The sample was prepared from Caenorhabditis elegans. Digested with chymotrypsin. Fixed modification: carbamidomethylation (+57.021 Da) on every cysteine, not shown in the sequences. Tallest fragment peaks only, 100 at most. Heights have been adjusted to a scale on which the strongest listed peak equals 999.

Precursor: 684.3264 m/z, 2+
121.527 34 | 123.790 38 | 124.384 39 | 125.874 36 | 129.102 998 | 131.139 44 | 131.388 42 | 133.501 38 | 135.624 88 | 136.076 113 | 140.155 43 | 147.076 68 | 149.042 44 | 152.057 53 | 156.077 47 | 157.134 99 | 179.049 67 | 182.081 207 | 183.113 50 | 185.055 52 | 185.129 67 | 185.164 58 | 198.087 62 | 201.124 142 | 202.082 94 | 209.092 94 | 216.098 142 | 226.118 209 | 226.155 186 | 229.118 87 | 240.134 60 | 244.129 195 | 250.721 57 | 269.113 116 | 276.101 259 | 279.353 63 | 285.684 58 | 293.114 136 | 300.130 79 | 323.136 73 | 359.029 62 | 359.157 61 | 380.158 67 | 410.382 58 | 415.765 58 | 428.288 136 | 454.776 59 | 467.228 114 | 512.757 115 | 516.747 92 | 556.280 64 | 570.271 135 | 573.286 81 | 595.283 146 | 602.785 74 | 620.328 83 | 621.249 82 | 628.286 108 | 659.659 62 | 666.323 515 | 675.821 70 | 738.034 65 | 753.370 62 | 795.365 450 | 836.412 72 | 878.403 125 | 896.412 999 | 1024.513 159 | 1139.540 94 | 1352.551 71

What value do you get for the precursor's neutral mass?
Evaluating 2 × (m/z − 1.00728) gives 1366.638 Da.

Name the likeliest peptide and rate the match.
LDDKTEAQREY, probability 99%

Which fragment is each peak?
182.08,y1+
467.23,y3+
595.28,y4+
666.32,y5+
795.37,y6+
896.41,y7+
1024.51,y8+
512.76,y8++
1139.54,y9+
570.27,y9++
229.12,b2+
573.29,b5+
293.11,y2-H2O+
878.40,y7-H2O+
201.12,a2+
675.82,prec-NH3++
244.13,internal DK
359.16,internal DDK
136.08,imm. Y

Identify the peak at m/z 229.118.
The identity of the m/z 229.118 peak is b2+: the first 2 residues (LD), charge 1+.

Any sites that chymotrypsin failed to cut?
After L1; 1 in total.

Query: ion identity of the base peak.
The identity of the m/z 896.412 peak is y7+: the last 7 residues (TEAQREY), charge 1+.

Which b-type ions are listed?
b2 and b5.